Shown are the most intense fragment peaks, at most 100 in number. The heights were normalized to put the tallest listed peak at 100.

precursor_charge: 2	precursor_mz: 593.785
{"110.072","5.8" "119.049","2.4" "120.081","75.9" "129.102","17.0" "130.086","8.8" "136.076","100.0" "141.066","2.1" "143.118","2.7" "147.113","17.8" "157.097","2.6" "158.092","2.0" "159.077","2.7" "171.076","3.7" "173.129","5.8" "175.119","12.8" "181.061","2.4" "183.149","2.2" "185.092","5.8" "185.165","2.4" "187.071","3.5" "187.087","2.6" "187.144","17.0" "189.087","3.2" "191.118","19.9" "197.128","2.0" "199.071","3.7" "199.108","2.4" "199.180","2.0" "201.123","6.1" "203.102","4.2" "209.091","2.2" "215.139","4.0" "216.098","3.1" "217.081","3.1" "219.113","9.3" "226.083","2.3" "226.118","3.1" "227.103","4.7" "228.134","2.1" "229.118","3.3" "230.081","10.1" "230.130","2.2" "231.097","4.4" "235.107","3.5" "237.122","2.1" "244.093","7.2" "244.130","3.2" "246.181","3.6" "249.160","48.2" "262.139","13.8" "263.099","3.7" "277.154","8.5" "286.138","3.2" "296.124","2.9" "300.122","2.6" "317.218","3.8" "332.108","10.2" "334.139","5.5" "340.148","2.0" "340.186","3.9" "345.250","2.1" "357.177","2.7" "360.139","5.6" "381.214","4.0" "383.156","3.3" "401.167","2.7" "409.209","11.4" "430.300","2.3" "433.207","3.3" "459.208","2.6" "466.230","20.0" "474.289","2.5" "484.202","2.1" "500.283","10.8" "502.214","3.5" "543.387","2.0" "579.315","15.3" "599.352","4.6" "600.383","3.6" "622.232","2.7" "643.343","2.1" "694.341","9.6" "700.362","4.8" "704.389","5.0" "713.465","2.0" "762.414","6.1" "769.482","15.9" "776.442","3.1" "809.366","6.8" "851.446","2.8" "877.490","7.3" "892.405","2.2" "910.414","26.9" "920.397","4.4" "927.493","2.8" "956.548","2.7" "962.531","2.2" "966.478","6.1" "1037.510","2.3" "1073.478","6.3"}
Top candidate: LYTDDLGFDK (confident, 99%)
Formula: C54H79N11O19 | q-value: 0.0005
Peak annotations:
120.081  immonium F
129.102  y1-18
130.086  y1-17
136.076  immonium Y
147.113  y1
189.087  internal-TD-28
199.071  internal-TD-18
201.123  internal-DL-28
217.081  internal-TD
229.118  internal-DL
244.130  y2-18
249.160  a2
262.139  y2
277.154  b2
286.138  internal-DLG
332.108  internal-TDD
401.167  internal-DDLG
409.209  y3
433.207  internal-DLGF
466.230  y4
579.315  y5
694.341  y6
809.366  y7
892.405  y8-18
910.414  y8
1073.478  y9

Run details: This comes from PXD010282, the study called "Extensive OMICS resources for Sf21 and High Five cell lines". The study covers Spodoptera frugiperda and Trichoplusia ni. The sample: strain: Sf21; material: cells; extract: tryptic peptides, high pH reversed-phase prefractionated; method: MaxQuant Andromeda peak list, HCD FTMS. The digesting enzyme was trypsin. Processing: isotope clusters collapsed and converted to charge 1; other peaks left as measured.